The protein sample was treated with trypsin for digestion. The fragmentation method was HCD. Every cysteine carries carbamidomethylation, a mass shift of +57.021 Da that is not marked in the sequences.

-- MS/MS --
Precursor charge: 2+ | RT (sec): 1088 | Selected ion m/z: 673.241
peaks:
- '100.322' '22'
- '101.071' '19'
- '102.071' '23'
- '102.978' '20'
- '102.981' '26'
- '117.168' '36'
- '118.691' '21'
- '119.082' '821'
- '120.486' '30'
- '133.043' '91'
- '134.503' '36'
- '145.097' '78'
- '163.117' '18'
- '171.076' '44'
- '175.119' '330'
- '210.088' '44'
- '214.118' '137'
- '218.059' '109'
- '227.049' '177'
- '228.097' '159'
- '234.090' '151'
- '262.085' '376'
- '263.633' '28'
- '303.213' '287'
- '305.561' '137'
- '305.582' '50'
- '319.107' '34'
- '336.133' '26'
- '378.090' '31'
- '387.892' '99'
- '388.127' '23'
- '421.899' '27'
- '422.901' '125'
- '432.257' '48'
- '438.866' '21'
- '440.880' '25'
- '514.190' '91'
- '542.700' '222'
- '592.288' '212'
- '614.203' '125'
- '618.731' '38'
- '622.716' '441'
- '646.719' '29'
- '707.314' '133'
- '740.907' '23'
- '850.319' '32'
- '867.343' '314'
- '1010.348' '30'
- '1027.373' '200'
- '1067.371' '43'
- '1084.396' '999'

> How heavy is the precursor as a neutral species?
1344.467 Da, from (m/z − 1.00728) × 2.

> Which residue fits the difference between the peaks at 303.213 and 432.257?
Gap 129.044: glutamate (E), residue mass 129.043.

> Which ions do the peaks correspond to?
imm. C(cam) 133.043
y1 175.119
CG internal 218.059
a2 234.090
b2 262.085
y2 303.213
b3 319.107
CGC internal 378.090
y3 432.257
y7²⁺ 514.190
y8²⁺ 542.700
y4 592.288
y9-NH3²⁺ 614.203
y9²⁺ 622.716
y5 707.314
y6-NH3 850.319
y6 867.343
y7-NH3 1010.348
y7 1027.373
y8-NH3 1067.371
y8 1084.396

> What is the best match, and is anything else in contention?
1) TCGCCDCEKR (prob. 99%)

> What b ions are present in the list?
b2 and b3.

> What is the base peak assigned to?
m/z 1084.396 is labelled y8, which refers to the last 8 residues (GCCDCEKR), charge 1+.